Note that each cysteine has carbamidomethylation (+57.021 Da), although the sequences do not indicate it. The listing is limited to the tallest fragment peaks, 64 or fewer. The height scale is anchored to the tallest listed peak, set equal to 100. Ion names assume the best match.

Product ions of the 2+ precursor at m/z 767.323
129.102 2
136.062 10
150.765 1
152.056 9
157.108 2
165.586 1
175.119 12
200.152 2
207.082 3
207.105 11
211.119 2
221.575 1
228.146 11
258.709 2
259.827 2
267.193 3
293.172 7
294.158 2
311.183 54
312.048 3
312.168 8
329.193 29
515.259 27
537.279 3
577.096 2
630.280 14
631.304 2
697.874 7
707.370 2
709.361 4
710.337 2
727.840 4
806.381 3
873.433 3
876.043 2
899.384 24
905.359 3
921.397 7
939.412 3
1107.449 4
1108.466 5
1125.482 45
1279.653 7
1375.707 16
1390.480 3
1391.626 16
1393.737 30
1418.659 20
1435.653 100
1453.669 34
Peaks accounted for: 311.183 -> b3-H3PO4, 1125.482 -> y11, 329.193 -> y3, 515.259 -> y5, 899.384 -> y9, 630.280 -> y6, 175.119 -> y1, 228.146 -> b2, 312.168 -> y3-NH3, 921.397 -> b9-H3PO4, 1108.466 -> y11-NH3, 806.381 -> b8-H3PO4, 537.279 -> b5-H3PO4, 157.108 -> y1-H2O, 211.119 -> b2-NH3, 200.152 -> a2
Candidate: RAT[+79.9663]PEPGDDGEPGR
How sure: near certain, 99%
Other candidates: none in contention
Modifications: phosphorylation on T3; Monoisotopic mass: 1532.6257 Da; Backbone bonds with an ion: 7 of 13; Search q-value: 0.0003; Observed mass: 1532.631 Da; Stretches of unproven order: R1-A2, P4-E5, P6-D8, G10-E11, P12-G13

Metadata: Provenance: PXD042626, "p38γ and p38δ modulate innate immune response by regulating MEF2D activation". The sample comes from Mus musculus. Proteins were digested with trypsin. MS/MS acquired on Q Exactive HF.